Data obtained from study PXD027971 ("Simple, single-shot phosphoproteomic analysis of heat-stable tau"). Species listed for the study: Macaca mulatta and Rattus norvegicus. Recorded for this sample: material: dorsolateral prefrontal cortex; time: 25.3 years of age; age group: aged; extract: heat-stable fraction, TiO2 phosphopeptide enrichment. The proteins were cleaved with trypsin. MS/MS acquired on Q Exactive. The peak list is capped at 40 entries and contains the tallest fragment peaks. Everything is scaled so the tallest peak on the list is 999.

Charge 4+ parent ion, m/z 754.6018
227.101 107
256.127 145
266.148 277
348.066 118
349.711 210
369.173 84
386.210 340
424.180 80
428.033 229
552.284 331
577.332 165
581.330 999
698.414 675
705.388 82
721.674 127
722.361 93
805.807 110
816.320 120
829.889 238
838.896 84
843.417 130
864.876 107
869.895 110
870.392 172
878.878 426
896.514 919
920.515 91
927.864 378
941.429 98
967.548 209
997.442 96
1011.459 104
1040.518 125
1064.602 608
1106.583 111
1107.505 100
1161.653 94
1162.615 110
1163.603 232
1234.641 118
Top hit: SAARPS(+79.97)PS(+79.97)PERSSTGPEPPAPTPLLAER (confidence 0.60); or SAARPS(+79.97)PSPERSS(+79.97)TGPEPPAPTPLLAER (confidence 0.10); or SAARPS(+79.97)PSPERS(+79.97)STGPEPPAPTPLLAER (confidence 0.05); or SAARPS(+79.97)PSPERSST(+79.97)GPEPPAPTPLLAER (confidence 0.05)
Observed mass: 3014.378 Da
Annotation for the first candidate:
227.10,internal PE
256.13,internal TGP
266.15,internal PPA
349.71,y6 2+
386.21,b4
552.28,b6-H3PO4
577.33,internal PAPTPL
581.33,y11 2+
698.41,y6
805.81,b15-H2O 2+
878.88,b17-H3PO4 2+
896.51,y8
927.86,b17 2+
967.55,y9
1064.60,y10
1161.65,y11